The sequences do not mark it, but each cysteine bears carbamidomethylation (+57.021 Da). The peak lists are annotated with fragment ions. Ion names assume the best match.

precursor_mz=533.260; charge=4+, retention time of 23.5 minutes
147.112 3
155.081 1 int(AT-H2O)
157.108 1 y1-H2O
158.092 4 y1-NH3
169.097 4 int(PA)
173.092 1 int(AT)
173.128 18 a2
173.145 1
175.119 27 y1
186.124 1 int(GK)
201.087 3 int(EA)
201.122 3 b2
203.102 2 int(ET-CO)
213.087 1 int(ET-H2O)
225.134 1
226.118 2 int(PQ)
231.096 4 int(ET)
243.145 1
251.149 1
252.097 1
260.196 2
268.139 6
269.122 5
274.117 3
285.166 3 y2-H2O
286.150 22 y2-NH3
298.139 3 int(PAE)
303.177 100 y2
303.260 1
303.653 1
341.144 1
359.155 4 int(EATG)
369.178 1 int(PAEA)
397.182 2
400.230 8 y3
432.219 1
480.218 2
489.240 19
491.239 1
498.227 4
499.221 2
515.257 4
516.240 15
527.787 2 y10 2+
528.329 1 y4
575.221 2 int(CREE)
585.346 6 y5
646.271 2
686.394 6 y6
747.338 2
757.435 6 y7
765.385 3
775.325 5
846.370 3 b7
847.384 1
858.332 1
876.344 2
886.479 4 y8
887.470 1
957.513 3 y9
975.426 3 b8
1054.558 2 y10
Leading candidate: SLCREEAETPAEATGKPQR
Probability: 99%
Alternatives: none found
Monoisotopic mass: 2129.0171 Da; Intensity explained: 73%; Backbone bonds with an ion: 13 of 18; Species: Homo sapiens

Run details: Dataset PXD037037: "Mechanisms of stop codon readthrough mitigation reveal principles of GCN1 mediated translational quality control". Species listed for the study: Caenorhabditis elegans and Homo sapiens. The proteins underwent trypsin digestion. The fragmentation method was HCD, and the measurements were made on Q Exactive HF.